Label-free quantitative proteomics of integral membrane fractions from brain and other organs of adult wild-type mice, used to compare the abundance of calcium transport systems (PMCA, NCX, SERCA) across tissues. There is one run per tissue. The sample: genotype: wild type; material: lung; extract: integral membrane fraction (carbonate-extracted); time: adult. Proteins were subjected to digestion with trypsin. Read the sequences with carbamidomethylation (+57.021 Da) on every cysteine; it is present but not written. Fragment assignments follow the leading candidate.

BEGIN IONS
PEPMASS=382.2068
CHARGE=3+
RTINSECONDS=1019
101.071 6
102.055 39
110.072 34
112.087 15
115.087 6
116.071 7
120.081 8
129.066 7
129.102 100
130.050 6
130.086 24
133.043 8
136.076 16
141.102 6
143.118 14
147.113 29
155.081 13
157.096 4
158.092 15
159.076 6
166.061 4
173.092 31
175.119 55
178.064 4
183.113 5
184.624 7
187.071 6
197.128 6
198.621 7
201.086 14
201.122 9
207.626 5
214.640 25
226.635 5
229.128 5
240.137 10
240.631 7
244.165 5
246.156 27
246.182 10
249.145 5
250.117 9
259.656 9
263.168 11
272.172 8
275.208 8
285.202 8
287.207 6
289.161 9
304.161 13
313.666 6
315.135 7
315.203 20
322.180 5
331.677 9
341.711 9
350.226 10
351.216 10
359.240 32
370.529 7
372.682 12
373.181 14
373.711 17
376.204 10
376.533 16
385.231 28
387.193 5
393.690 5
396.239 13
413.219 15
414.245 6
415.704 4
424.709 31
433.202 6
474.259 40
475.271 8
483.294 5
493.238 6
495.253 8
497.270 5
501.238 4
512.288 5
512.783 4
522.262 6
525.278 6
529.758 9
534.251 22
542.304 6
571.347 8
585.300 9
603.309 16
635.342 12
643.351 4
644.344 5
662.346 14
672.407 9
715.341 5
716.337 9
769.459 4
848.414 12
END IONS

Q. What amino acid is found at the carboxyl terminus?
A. That is arginine (R).

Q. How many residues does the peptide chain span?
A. The peptide is 9 residues long.

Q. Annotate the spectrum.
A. [(175.119, "y1"), (246.156, "y2"), (359.240, "y3"), (603.309, "y5"), (285.202, "b2"), (414.245, "b3"), (207.626, "b3++"), (542.304, "b4"), (393.690, "b6++"), (158.092, "y1-NH3"), (229.128, "y2-NH3"), (585.300, "y5-H2O"), (396.239, "b3-H2O"), (198.621, "b3-H2O++"), (525.278, "b4-NH3"), (376.204, "precursor-H2O+++"), (376.533, "precursor-NH3+++"), (101.071, "immonium Q"), (102.055, "immonium E"), (112.087, "immonium R-NH3")]

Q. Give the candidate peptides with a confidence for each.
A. RKEQEDLAR
Est. probability: 0.99
Probable second peptide in the scan: AEVGEKTEER, 3+, precursor 383.19. Ions: b2 201.086, y2 304.161, y3 433.202, y4 534.251, y5 662.346, y7 848.414